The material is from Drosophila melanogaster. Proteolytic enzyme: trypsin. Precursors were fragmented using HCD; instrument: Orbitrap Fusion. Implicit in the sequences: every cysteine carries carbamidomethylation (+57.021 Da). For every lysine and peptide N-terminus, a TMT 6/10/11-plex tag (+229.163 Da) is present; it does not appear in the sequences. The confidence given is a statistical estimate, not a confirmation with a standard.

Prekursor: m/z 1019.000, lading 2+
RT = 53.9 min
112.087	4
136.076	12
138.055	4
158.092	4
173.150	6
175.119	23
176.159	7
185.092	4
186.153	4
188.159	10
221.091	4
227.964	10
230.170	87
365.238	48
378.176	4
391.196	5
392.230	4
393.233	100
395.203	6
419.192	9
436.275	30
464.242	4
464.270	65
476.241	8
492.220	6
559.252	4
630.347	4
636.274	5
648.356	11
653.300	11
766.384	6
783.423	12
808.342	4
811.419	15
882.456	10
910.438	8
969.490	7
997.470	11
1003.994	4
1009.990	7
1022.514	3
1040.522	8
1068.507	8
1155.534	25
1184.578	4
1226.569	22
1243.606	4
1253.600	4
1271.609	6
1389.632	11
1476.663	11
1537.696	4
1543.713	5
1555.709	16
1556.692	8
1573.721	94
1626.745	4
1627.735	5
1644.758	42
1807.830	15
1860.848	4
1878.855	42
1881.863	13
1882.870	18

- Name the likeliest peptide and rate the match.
  YAPSYASASGSIGSNGYR (0.99)

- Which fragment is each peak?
  112.09 immonium R-NH3 | 136.08 immonium Y | 158.09 y1-NH3 | 175.12 y1 | 185.09 int PS | 221.09 int GY | 230.17 whole tag | 365.24 a1 | 378.18 y3-NH3 | 393.23 b1 | 395.20 y3 | 419.19 int APSY | 436.28 a2 | 464.27 b2 | 492.22 y4-NH3 | 630.35 b4-H2O | 636.27 y6-NH3 | 648.36 b4 | 653.30 y6 | 766.38 y7 | 783.42 a5 | 811.42 b5 | 882.46 b6 | 910.44 y9 | 969.49 b7 | 997.47 y10 | 1009.99 precursor-H2O++ | 1022.51 b8-H2O | 1040.52 b8 | 1068.51 y11 | 1155.53 y12 | 1184.58 b10 | 1226.57 y13 | 1243.61 a11 | 1253.60 b11-H2O | 1271.61 b11 | 1389.63 y14 | 1476.66 y15 | 1555.71 y16-H2O | 1556.69 y16-NH3 | 1573.72 y16 | 1626.75 y17-H2O | 1627.74 y17-NH3 | 1644.76 y17

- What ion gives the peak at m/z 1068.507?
  The m/z 1068.507 peak is y11, meaning the last 11 residues (ASGSIGSNGYR), charge 1+.

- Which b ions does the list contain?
  b1, b2, b4, b5, b6, b7, b8, b10 and b11.